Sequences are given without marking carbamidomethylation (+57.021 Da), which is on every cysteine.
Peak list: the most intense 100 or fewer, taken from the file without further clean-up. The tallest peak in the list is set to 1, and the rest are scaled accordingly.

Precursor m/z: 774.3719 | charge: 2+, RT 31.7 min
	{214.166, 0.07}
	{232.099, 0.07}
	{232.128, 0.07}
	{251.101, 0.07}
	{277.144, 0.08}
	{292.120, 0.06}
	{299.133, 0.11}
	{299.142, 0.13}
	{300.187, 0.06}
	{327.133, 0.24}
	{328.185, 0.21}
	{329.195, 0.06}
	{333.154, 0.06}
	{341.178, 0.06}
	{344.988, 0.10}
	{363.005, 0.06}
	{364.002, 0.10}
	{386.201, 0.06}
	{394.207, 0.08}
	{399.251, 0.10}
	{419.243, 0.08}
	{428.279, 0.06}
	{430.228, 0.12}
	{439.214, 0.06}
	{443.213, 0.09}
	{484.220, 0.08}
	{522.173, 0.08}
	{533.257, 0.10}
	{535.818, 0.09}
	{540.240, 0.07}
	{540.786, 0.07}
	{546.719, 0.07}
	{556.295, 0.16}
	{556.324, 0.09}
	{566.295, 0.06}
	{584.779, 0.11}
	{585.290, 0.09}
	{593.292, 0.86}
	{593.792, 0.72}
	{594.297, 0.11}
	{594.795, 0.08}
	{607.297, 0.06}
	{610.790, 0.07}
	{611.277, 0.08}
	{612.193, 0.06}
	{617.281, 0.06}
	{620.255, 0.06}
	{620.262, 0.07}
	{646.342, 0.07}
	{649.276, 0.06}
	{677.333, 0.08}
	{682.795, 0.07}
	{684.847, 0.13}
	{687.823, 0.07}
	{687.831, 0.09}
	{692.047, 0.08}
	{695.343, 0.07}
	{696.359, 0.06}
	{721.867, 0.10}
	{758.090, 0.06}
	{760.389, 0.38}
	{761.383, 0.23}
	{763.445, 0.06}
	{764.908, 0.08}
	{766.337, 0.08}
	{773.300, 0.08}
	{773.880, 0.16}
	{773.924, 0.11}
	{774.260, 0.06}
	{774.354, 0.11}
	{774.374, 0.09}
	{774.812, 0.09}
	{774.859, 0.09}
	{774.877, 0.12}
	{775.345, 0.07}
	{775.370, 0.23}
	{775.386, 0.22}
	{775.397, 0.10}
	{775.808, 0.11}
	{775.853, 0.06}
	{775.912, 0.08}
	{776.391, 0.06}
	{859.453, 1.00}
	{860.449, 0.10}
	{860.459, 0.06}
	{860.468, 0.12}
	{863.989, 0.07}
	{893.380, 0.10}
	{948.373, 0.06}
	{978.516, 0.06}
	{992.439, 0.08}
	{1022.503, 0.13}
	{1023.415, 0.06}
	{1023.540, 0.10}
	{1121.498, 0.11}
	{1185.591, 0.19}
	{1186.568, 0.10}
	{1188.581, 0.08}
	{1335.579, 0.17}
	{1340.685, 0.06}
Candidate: IVDVEVEETEEEK
Assignment confidence: probable
Modified residues: none | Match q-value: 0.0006 | Source protein: peptidylprolyl isomerase (NEF87_003691, A0ABY6HVI2) | Organism: Candidatus Lokiarchaeum | Precursor neutral mass: 1546.729 Da | Residues the ladder does not order: I1-V2, E7-K13
Annotation:
m/z 300.187: a3
m/z 328.185: b3
m/z 556.295: b5
m/z 610.790: y10++
m/z 617.281: y5-H2O
m/z 774.374: parent++
m/z 774.877: parent++ isotope
m/z 775.386: parent++ 2nd isotope
m/z 893.380: y7
m/z 992.439: y8
m/z 1121.498: y9
m/z 1335.579: y11

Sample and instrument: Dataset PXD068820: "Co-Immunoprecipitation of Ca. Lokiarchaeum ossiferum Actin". The sample was taken from Candidatus Lokiarchaeum ossiferum. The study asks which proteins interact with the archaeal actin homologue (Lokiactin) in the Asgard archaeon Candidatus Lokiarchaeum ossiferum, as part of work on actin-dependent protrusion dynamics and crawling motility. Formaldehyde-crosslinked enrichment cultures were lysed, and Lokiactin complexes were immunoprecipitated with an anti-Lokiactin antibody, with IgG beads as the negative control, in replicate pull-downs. Proteolysis was carried out with trypsin. The measurements were made on timsTOF HT.